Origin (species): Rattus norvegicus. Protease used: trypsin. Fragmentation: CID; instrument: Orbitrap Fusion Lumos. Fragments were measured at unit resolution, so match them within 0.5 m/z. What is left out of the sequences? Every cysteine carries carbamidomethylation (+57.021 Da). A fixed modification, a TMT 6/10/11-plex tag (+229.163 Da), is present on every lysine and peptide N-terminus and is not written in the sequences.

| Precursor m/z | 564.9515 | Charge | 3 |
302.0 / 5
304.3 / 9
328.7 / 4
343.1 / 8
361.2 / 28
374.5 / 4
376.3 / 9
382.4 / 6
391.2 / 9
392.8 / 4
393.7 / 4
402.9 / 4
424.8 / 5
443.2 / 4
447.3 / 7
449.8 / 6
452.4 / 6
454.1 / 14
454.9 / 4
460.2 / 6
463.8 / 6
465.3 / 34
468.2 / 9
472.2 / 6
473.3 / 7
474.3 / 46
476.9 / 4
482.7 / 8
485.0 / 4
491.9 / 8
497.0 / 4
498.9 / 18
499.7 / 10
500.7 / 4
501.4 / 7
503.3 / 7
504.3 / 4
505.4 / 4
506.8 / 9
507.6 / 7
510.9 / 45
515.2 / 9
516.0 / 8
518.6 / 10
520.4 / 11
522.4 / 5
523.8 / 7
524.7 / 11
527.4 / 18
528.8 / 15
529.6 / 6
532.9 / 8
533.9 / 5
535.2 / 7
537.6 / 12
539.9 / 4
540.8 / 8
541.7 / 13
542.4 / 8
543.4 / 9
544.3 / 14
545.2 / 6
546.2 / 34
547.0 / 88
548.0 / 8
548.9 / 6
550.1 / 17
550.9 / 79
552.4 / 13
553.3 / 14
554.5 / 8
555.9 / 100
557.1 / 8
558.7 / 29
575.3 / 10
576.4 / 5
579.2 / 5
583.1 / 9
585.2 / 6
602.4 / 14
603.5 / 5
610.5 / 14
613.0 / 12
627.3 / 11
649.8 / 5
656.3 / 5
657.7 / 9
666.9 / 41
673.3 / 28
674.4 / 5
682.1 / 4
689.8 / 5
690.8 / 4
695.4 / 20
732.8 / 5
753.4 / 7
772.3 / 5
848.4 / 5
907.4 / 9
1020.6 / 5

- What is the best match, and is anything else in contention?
  SSVEDCLAQLGER
Posterior probability: 99%
Next best: none

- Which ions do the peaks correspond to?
  y4 474.3 | b7^2 510.9 | b10^2 666.9 | b8^2 546.2 | y3 361.2 | y6 673.3 | b11^2 695.4 | y5 602.4 | b6^2 454.1 | b9^2 610.5 | a2 376.3 | y2 304.3 | b6 907.4 | y3-18 343.1 | b3 503.3 | y6 iso1 674.4 | y5 iso1 603.5 | b7 1020.6

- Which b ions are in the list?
  b3, b6, b7, b8, b9, b10 and b11.

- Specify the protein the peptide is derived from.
  Bcl2-like 13 (Bcl2l13, A0A8I6ABQ2), residues 98 to 110 (not unique: other genes encoding it, 1).

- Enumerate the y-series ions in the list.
  y2, y3, y4, y5 and y6.

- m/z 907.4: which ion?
  The peak at m/z 907.4 is the ion b6, which here means the first 6 residues (SSVEDC), charge 1+.